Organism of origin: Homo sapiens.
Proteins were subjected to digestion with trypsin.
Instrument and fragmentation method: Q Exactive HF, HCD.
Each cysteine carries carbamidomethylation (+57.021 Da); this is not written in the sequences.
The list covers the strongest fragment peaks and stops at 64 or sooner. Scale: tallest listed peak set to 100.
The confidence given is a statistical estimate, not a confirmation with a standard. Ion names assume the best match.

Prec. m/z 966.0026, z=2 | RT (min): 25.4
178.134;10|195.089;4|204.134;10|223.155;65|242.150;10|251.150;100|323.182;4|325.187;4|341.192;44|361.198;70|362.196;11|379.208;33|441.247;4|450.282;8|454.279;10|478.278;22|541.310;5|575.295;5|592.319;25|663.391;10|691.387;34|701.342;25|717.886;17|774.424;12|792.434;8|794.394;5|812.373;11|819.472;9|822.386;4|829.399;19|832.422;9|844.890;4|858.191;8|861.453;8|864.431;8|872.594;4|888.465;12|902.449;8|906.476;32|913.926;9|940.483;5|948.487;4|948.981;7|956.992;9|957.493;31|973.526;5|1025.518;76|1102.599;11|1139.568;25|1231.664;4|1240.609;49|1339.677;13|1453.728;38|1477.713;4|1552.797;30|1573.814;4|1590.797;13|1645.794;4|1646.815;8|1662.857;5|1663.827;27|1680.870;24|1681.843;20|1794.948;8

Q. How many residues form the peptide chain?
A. Number of residues: 17.

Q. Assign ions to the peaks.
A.
204.134: y2+ +GK
341.192: y3+ +H
454.279: y4+ +L
541.310: y5+ +S
701.342: y6+ +C
829.399: y7+ +Q
1025.518: y9+ +PV
1139.568: y10+ +N
1240.609: y11+ +T
1339.677: y12+ +V
1453.728: y13+ +N
1552.797: y14+ +V
251.150: b2+ +HL
379.208: b3+ +Q
478.278: b4+ +V
592.319: b5+ +N
691.387: b6+ +V
792.434: b7+ +T
906.476: b8+ +N
1102.599: b10+ +PV
1477.713: b13+ +QCS
1590.797: b14+ +L
864.431: b15++ +H
323.182: y3-H2O+
812.373: y7-NH3+
1663.827: y15-NH3+
832.422: y15-NH3++
361.198: b3-H2O+
575.295: b5-NH3+
774.424: b7-H2O+
888.465: b8-H2O+
223.155: a2+
450.282: a4+
663.391: a6+
956.992: prec-H2O++
957.493: prec-NH3++
195.089: int(HG)
242.150: int(LQ)
325.187: int(PVQ)
441.247: int(QVNV)

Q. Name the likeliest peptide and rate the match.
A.
- HLQVNVTNPVQCSLHGK [very high, 99%]

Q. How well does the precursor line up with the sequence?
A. Calc. m/z 965.9994, error +3.3 ppm.

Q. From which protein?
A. Unconventional myosin-Id (MYO1D, O94832), residues 959 to 975.

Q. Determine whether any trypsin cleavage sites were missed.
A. No.

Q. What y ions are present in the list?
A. y2, y3, y4, y5, y6, y7, y9, y10, y11, y12, y13 and y14.